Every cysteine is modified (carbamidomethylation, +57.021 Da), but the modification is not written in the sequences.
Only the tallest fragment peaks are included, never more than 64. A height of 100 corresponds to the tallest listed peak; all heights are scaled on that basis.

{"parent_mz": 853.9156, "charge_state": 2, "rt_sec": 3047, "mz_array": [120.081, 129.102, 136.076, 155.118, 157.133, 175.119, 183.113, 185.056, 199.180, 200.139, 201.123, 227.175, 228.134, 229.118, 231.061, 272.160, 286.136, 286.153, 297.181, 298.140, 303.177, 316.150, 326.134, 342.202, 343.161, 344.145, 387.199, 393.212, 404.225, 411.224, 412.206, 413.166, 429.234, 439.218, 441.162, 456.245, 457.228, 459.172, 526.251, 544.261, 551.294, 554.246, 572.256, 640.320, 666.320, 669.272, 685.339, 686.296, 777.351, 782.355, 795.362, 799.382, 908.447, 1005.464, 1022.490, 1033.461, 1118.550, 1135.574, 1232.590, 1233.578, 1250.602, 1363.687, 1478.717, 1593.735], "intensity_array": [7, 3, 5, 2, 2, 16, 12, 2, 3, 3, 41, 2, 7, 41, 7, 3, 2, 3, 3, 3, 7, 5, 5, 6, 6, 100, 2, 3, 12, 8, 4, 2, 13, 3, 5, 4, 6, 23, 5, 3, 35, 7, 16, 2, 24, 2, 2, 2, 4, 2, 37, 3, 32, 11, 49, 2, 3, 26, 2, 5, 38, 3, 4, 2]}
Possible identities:
#1 IDDIDLNLEDFTQR 99%
Chemical formula: C73H115N19O28; Explained intensity: 89%; Bonds covered: 13 of 13; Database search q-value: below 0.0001; Neutral mass: 1705.817 Da; Order taken from the database: none
Assigned peaks: b3 344.145 | y8 1022.490 | b2 229.118 | a2 201.123 | y10 1250.602 | y6 795.362 | y4 551.294 | y7 908.447 | y9 1135.574 | y5 666.320 | int(DDID) 459.172 | y1 175.119 | b5 572.256 | a4 429.234 | y3 404.225 | y8-NH3 1005.464 | b5-H2O 554.246 | int(LN) 228.134 | int(DD) 231.061 | Imm-F 120.081 | y2 303.177 | b4 457.228 | int(DLN) 343.161 | int(IDL) 342.202 | b3-H2O 326.134 | a3 316.150 | y10-NH3 1233.578 | int(IDLN) 456.245 | y6-H2O 777.351 | y12 1478.717 | y11 1363.687 | y2-NH3 286.153 | y9-NH3 1118.550 | a5 544.261 | b7 799.382 | b4-H2O 439.218 | int(LN-CO) 200.139 | y13 1593.735 | y3-NH3 387.199 | b6 685.339 | b7-NH3 782.355 | y10-H2O 1232.590

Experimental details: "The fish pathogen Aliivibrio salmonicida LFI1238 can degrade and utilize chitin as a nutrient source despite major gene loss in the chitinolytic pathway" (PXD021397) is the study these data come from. Sample: Aliivibrio salmonicida LFI1238. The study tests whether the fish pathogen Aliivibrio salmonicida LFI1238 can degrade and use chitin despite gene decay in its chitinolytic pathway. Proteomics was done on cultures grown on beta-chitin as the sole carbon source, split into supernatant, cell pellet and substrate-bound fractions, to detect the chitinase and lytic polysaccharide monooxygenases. Conditions of this sample: strain: LFI1238; medium: minimal medium with 1% beta-chitin as sole carbon source; time: mid-exponential phase. enzyme=trypsin. Fragment spectra were generated by HCD and measured on Q Exactive.